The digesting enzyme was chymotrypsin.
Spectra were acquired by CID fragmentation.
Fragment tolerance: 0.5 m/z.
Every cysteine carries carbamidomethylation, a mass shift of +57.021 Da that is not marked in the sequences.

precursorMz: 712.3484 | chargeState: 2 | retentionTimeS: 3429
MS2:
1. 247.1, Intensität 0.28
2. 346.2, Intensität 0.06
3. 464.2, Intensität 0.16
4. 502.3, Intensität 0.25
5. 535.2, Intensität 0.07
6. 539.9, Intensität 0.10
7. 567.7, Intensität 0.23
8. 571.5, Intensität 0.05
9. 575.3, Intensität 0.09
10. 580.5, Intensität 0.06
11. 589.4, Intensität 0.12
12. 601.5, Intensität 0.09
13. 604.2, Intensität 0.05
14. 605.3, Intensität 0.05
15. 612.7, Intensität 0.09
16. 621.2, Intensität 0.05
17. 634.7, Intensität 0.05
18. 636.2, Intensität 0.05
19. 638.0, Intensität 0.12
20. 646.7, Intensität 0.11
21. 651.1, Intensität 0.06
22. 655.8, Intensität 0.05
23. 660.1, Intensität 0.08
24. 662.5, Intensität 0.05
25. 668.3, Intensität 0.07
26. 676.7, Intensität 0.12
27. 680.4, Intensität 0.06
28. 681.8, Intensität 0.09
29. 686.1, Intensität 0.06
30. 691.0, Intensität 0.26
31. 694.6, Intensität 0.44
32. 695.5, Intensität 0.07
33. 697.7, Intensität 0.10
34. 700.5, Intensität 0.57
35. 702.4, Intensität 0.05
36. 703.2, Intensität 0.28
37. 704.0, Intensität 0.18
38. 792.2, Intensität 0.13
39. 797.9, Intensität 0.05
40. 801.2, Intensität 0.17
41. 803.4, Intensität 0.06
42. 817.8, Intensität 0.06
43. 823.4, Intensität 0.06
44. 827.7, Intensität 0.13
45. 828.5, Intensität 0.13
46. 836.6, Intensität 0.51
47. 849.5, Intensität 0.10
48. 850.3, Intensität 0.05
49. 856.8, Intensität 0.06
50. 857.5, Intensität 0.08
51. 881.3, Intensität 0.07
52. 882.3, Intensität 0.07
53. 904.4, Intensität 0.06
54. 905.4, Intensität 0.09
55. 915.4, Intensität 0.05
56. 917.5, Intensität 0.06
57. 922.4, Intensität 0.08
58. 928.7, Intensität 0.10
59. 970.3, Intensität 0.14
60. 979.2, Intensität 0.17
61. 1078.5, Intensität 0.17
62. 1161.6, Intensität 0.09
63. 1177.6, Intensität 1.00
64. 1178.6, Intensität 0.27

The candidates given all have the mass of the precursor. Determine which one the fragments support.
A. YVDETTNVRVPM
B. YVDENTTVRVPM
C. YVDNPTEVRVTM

Choice B, YVDENTTVRVPM. Matched b and y ion counts: 13 for A, 16 for B and 4 for C.

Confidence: near certain, 99%
Peak annotations: 247.1 = y2; 346.2 = y3; 502.3 = y4; 601.5 = y5; 702.4 = y6; 803.4 = y7; 917.5 = y8; 1161.6 = y10; 621.2 = b5; 823.4 = b7; 922.4 = b8; 1078.5 = b9; 539.9 = b9^2; 1177.6 = b10; 589.4 = b10^2; 638.0 = b11^2; 604.2 = b5-17; 904.4 = b8-18; 905.4 = b8-17; 703.2 = parent-18^2; 1178.6 = b10 isotope